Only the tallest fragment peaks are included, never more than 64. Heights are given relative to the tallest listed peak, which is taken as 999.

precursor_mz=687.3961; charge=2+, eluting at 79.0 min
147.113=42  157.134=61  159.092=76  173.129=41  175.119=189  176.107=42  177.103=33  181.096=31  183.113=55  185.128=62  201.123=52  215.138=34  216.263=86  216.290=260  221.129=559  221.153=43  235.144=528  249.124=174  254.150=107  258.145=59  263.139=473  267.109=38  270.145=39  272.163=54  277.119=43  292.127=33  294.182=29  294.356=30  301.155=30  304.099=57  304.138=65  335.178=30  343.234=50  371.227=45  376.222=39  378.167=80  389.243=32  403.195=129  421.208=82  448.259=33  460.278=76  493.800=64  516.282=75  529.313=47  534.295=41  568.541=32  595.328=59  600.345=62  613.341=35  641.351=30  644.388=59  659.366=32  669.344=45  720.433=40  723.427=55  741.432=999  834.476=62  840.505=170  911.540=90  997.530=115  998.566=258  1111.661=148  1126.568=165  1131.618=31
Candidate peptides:
* YVISAVPPVLGMK 99%
Modified residues: none | Chemical formula: C65H108N14O16S | Precursor error: -0.9 ppm | Matched intensity: 52% | Bonds covered: 9 of 12 | Source protein: Amine oxidase [flavin-containing] B (MAOB, P56560) | Protein positions: 259-271 | Protein's organism: Bos taurus | Neutral mass: 1372.778 Da | Residues the ladder does not order: Y1-V2, P8-V9, G11-M12
Matched peaks:
mz,ion
147.11,y1
335.18,y3
448.26,y4
644.39,y6
741.43,y7
840.51,y8
911.54,y9
998.57,y10
1111.66,y11
263.14,b2
376.22,b3
534.30,b5
516.28,b5-18
235.14,a2
173.13,internal IS-28
183.11,internal IS-18
201.12,internal IS
254.15,internal ISA-18
258.15,internal SAV
272.16,internal ISA
294.18,internal VPP
371.23,internal VISA
595.33,internal PPVLGM
Likely interfering peptide: TFEYNFLALEK (2+, m/z 687.85): b2 249.12, b3 378.17, y3 389.24, y4 460.28, y6 720.43, y7 834.48

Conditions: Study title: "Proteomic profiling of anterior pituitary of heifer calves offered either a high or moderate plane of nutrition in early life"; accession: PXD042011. Source species: Bos taurus. Sample details: material: anterior pituitary; time: 21 weeks of age. Enzymatic digestion was performed using trypsin. The measurements used Q Exactive HF as the mass spectrometer and HCD for fragmentation.